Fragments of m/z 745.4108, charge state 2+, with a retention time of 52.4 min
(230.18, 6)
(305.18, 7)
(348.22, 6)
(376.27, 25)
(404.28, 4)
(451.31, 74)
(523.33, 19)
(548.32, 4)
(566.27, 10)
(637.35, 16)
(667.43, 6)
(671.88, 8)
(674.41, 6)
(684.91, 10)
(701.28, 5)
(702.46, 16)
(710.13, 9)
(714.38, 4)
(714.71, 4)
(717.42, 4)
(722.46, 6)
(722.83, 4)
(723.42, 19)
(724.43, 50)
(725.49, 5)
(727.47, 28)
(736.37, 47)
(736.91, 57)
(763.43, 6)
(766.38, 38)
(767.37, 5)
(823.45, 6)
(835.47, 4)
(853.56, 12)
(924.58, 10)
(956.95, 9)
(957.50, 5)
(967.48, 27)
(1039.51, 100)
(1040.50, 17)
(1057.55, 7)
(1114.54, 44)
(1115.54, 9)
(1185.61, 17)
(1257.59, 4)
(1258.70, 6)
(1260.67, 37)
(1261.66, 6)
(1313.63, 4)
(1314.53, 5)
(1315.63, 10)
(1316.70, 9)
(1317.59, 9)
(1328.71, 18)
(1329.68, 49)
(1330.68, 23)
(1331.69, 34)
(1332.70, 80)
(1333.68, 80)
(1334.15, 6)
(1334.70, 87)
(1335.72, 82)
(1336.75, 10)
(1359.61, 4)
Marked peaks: y1 +K[TMTpro] = 451.31 | y2 +D = 566.27 | y3 +T = 667.43 | y4 +G = 724.43 | y5 +E = 853.56 | y6 +N = 967.48 | y7 +F = 1114.54 | b1 +[TMTpro]-A = 376.27 | b2 +F = 523.33 | b3 +N = 637.35 | b4 +E = 766.38 | b5 +G = 823.45 | b6 +T = 924.58 | b7 +D = 1039.51 | y2-H2O = 548.32 | y5-H2O = 835.47 | a1 = 348.22 | p-H2O++ = 736.37 | y4 isotope = 725.49 | b4 isotope = 767.37 | b7 isotope = 1040.50 | y7 isotope = 1115.54
Peptide matches:
1. [TMTpro]-AFNEGTDK[TMTpro]	almost certain
Chemical formula: C53[13C]14H106N12[15N]4O21
Calculated monoisotopic mass: 1488.8070 Da
Precursor mass error: +0.1 ppm
Explained intensity: 40%
Backbone bonds with an ion: 7 of 7
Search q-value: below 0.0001
Organism: Streptomyces formicae
Observed mass: 1488.807 Da
Residues the ladder does not order: none

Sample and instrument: Species sampled: Streptomyces formicae. Conditions of this sample: material: whole-cell biomass; medium: SFM agar; time: 5 days growth. The proteins underwent trypsin digestion. Mass spectrometer: Orbitrap Eclipse. Fragmentation method: CID. Low-resolution MS/MS; allow 0.5 m/z on fragment masses.